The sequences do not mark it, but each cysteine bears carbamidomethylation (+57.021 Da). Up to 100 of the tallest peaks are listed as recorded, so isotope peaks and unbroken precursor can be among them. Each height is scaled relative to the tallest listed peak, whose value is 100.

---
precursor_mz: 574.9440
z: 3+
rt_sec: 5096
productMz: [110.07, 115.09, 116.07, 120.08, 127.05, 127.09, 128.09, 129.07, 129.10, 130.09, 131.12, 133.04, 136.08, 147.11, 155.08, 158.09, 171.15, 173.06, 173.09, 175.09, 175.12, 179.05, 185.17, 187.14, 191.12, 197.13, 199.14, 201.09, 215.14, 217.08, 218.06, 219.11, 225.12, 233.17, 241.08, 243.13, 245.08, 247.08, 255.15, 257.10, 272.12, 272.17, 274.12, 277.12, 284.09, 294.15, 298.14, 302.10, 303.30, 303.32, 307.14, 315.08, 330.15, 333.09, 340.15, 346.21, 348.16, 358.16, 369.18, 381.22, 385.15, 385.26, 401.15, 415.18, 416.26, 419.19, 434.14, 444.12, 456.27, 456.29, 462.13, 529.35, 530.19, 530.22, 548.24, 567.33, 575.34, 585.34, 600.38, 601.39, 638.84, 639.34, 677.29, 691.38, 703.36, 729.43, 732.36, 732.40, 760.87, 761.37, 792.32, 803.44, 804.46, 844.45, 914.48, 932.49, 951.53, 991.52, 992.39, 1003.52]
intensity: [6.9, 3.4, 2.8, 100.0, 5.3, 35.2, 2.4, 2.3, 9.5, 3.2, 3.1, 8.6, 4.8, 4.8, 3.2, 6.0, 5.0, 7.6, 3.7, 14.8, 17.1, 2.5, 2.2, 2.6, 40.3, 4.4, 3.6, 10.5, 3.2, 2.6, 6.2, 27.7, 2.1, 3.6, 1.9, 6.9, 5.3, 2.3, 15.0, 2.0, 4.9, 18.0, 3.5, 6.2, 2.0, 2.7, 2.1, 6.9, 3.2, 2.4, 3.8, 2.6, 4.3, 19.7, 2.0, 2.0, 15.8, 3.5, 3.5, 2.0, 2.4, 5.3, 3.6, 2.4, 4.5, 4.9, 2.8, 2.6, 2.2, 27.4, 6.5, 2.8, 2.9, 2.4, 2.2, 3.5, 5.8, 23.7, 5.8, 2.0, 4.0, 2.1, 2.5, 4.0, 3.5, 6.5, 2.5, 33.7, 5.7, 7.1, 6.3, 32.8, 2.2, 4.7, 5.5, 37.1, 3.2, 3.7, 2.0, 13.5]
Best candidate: AMDEERFDEAIQLR
Confidence in the match: almost certain, 99%
Modifications: none; Calculated monoisotopic mass: 1721.8043 Da; Bonds covered: 10 of 13; From protein: ATP-dependent 6-phosphofructokinase, liver type (Pfkl, P12382); Residues: 361-374; Measured neutral mass: 1721.810 Da
Explained peaks:
120.08 → F immonium
158.09 → y1-NH3
175.09 → a2
175.12 → y1
416.26 → y3
529.35 → y4
530.22 → DEER internal
600.38 → y5
601.39 → y5+i
638.84 → y10²⁺
639.34 → y10²⁺+i
703.36 → y11²⁺
729.43 → y6
760.87 → y12²⁺
761.37 → y12²⁺+i
844.45 → y7
991.52 → y8

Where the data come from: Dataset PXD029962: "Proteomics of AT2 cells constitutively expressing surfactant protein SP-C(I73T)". The sample under study is from Mus musculus. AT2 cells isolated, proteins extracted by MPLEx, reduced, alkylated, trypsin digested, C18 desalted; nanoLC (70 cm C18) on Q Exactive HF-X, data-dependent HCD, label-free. Recorded for this sample: strain: C57BL/6J; material: isolated lung alveolar type 2 cells; genotype: wild type (WT/CreERT). The protease here was trypsin. For these spectra the fragmentation method was HCD.